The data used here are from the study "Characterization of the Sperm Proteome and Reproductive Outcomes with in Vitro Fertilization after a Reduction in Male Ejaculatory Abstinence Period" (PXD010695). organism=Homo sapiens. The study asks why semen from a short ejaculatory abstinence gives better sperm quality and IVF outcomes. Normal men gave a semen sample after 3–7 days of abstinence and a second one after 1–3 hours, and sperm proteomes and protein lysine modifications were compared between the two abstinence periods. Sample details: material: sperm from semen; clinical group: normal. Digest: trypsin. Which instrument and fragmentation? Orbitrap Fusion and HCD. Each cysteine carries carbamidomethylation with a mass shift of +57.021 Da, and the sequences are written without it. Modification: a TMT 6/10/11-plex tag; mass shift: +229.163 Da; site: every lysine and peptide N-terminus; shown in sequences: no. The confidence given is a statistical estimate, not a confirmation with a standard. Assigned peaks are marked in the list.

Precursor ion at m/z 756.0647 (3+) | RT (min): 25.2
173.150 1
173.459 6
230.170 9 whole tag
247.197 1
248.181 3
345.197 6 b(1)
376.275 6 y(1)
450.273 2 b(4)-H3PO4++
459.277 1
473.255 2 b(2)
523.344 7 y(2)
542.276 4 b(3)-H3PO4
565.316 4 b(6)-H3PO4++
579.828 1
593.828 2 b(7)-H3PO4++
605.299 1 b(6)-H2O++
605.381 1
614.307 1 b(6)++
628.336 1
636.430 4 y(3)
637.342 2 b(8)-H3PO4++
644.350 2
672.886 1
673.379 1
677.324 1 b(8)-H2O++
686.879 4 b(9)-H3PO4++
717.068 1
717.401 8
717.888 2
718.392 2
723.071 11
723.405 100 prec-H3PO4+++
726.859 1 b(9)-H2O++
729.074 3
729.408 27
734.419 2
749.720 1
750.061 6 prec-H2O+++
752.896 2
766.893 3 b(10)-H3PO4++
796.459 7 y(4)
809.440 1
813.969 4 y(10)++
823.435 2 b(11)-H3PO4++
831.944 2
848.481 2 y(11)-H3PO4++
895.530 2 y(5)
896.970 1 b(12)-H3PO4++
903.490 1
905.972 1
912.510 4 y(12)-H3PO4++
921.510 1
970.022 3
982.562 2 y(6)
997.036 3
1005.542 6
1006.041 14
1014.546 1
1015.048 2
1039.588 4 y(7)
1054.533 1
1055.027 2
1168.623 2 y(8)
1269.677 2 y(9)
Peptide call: DQS(+79.97)KTEGSVCLFK (confidence 99%)
Theoretical neutral mass: 2265.1685 Da
Share of listed intensity explained: 63%
Bonds covered: 12 of 12
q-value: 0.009
Protein match: A-kinase anchor protein 4 (AKAP4, Q5JQC9)
Residues: 89-101
Taxon: Homo sapiens